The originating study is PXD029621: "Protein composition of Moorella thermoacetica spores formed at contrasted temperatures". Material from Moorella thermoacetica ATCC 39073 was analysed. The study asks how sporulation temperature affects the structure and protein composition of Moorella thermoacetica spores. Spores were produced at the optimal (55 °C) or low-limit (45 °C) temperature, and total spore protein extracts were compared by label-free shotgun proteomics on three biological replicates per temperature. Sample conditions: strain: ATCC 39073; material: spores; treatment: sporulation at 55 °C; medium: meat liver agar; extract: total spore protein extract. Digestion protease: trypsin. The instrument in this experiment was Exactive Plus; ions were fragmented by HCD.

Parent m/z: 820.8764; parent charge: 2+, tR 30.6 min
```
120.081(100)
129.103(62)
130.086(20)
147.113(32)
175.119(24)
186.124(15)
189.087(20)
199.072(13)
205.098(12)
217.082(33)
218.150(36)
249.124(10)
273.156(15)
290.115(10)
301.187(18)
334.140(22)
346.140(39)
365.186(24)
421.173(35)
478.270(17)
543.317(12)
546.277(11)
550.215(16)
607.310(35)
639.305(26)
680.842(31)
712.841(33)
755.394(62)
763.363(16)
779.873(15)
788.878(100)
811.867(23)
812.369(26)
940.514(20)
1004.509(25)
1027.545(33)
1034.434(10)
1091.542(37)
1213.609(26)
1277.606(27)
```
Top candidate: DTFGESGKPDELM[Oxidation]AK
Confidence: 99%
Modifications: oxidation on M13; Calculated monoisotopic mass: 1639.7400 Da; Intensity explained: 96%; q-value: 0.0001; Neutral mass: 1639.738 Da
Peak labels:
```
120.081(100) = Imm-F
129.103(62) = y1-H2O
130.086(20) = y1-NH3
147.113(32) = y1
175.119(24) = none
186.124(15) = internal GK
189.087(20) = a2
199.072(13) = b2-H2O
205.098(12) = internal FG
217.082(33) = b2
218.150(36) = y2
249.124(10) = internal TF
273.156(15) = internal SGK
290.115(10) = none
301.187(18) = y3-CH4SO
334.140(22) = internal FGE
346.140(39) = b3-H2O
365.186(24) = y3
421.173(35) = b4
478.270(17) = y4
543.317(12) = y5-CH4SO
546.277(11) = y10++
550.215(16) = b5
607.310(35) = y5
639.305(26) = y12++
680.842(31) = y13-CH4SO++
712.841(33) = y13++
755.394(62) = y7-CH4SO
763.363(16) = y14++
779.873(15) = none
788.878(100) = precursor-CH4SO++
811.867(23) = precursor-H2O++
812.369(26) = precursor-NH3++
940.514(20) = y9-CH4SO
1004.509(25) = y9
1027.545(33) = y10-CH4SO
1034.434(10) = b10
1091.542(37) = y10
1213.609(26) = y12-CH4SO
1277.606(27) = y12
```